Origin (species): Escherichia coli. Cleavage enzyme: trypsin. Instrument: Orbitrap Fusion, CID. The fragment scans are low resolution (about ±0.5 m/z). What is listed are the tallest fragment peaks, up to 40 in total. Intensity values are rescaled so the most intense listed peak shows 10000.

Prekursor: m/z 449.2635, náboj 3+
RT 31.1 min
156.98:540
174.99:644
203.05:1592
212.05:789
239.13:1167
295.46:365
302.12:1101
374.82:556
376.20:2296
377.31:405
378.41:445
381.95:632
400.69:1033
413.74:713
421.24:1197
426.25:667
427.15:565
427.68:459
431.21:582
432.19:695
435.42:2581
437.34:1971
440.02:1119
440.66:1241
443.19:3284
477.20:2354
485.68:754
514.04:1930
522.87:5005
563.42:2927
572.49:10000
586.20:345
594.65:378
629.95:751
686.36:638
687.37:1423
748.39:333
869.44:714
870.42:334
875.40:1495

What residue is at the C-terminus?
K = lysine.

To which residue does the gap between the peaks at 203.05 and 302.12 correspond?
Subtraction gives 99.07, which matches the residue mass of valine (V) (99.07).

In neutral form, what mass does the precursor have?
1344.769 Da, which is the difference m/z − 1.00728 multiplied by 3.

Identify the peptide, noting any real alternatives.
SDVFHLGLTK[TMT6plex]
Assignment confidence: 0.99

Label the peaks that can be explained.
174.99 → a2
203.05 → b2
239.13 → y2++
302.12 → b3
376.20 → y1
377.31 → y1 isotope
421.24 → a4
426.25 → b8-H2O++
431.21 → b4-H2O
435.42 → b8++
443.19 → precursor-H2O+++
477.20 → y2 or b9-H2O++
485.68 → b9++
514.04 → y7-H2O++
522.87 → y7++
563.42 → y8-H2O++
572.49 → y8++
586.20 → b5
629.95 → y9++
869.44 → b8
870.42 → b8 isotope

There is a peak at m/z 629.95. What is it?
m/z 629.95 is assigned as y9++, that is, the last 9 residues (DVFHLGLTK), charge 2+.

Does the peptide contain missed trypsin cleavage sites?
No site was missed.